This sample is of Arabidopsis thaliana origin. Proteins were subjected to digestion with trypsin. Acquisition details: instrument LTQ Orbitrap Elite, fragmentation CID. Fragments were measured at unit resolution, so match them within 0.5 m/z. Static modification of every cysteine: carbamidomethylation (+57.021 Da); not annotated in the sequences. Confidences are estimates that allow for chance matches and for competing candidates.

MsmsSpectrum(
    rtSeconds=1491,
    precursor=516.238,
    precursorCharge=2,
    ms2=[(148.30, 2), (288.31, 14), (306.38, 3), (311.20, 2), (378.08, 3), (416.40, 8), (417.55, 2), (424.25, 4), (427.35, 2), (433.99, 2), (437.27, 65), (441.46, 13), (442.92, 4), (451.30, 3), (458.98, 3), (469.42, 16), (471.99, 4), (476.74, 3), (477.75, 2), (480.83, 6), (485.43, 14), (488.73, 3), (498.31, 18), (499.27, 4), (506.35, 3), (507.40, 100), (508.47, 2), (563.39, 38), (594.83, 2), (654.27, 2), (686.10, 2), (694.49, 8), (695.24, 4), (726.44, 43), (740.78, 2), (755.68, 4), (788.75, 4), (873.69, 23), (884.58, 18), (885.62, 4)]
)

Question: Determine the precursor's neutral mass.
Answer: 1030.461 Da; that is (m/z − 1.00728) times 2.

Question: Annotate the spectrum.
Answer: [(148.30, "y1"), (288.31, "b3-H2O"), (306.38, "b3"), (437.27, "y7²⁺"), (441.46, "a4"), (451.30, "b4-H2O"), (469.42, "b4"), (498.31, "a5"), (506.35, "y4"), (507.40, "p-H2O²⁺"), (563.39, "y5"), (654.27, "b6"), (726.44, "y6"), (755.68, "b7"), (873.69, "y7"), (884.58, "b8"), (885.62, "b8 13C")]

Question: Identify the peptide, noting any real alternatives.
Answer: GTFYGKTEE
Confidence in the match: secure, 99%

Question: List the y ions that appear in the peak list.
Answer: y1, y4, y5, y6 and y7.

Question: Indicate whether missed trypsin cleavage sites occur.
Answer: Missed cleavage count: 1; located after K6.

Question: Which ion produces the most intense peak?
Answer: The ion p-H2O²⁺ gives the peak at m/z 507.40; it corresponds to the whole peptide after loss of water.